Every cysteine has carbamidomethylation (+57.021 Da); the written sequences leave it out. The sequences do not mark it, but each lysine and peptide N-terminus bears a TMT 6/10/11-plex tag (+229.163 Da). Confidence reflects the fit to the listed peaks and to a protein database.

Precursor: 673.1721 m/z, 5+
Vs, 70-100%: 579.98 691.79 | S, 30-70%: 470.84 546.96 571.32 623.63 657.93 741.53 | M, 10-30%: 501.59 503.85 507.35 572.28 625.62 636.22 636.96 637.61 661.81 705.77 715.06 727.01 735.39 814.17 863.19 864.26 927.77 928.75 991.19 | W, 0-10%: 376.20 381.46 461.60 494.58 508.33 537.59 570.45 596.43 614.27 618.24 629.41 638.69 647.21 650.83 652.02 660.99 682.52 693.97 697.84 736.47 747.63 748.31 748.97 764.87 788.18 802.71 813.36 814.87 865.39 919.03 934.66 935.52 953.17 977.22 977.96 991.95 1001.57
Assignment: AEKPAAN(+0.98)MHVEVMIPVLAHEVEMK 90%
Chemical formula: C141[13C]12H252N33[15N]3O41S3; Precursor error: +0.7 ppm; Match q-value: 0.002; Organism: Paratrimastix pyriformis; Neutral mass: 3360.824 Da
Marked peaks: 376.20 = y1; 507.35 = y2; 508.33 = y2 M+1; 571.32 = b7^2; 579.98 = b12^3; 618.24 = y3-H2O; 623.63 = b13^3; 636.22 = y3; 636.96 = b8^2; 735.39 = y4; 736.47 = y4 M+1; 813.36 = y12^2; 863.19 = y13^2; 864.26 = y5; 865.39 = y5 M+1; 927.77 = y14^2; 934.66 = b13^2; 991.19 = b14^2; 1001.57 = y6

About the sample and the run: Derived from Paratrimastix pyriformis. Sample conditions: material: cells; tmt channels: differential centrifugation subcellular fractions (LOPIT). The proteins had been digested by trypsin. Note that the data were acquired on Orbitrap Fusion with CID fragmentation. The fragment scans are low resolution (about ±0.5 m/z).